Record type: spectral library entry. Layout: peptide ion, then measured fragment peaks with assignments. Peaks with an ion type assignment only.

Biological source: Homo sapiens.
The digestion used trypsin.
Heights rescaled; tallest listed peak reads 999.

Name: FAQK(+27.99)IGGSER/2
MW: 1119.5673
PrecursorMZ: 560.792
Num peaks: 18
120.0810 606 imm F
175.1193 281 y1
191.1180 288 a2
200.1039 69 int(AQ)
219.1143 173 b2
285.1562 109 int(QK(+27.99))
330.1491 90 b3-17
347.1739 129 b3
356.1928 93 int(AQK(+27.99))
442.7325 273 y8-18^2
448.2140 91 y4
503.2616 166 b4
505.2369 999 y5
618.3212 799 y6
774.4144 526 y7
885.4429 132 y8-17
902.4697 476 y8
973.5054 201 y9
Estimated confidence: strong, 90%